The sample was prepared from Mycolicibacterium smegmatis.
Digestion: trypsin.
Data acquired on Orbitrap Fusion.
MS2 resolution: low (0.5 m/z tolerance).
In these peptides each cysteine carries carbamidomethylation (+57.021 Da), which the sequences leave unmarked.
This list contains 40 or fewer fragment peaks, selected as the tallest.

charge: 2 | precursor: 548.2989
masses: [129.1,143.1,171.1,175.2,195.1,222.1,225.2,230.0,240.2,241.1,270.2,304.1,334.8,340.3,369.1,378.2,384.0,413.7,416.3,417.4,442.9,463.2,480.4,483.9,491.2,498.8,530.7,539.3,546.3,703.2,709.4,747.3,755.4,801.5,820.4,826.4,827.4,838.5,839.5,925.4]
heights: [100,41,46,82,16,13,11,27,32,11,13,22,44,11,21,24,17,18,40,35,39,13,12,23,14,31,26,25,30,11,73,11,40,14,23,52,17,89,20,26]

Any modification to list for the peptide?
Nope.

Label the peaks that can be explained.
y_1 = 175.2; y_8 = 826.4; b_2 = 171.1; y_6^2 = 334.8; a_2 = 143.1; y_4 = 416.3; y_7 = 755.4; y_10^2 = 498.8; y_9 = 925.4; p-18^2 = 539.3; y_7^2 = 378.2; y_8^2 = 413.7; y_8 isotope = 827.4; y_9^2 = 463.2; b_3 = 270.2

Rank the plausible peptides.
VAVASHDGLAR
Est. probability: 99%

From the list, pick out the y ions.
y1, y4, y6, y7, y8, y9 and y10.

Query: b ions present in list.
b2 and b3.

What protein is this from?
Endo-type 6-aminohexanoate oligomer hydrolase (MSMEG_4908, A0R1X5), residues 248 to 258.

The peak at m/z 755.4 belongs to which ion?
m/z 755.4 is y_7: the last 7 residues (SHDGLAR), charge 1+.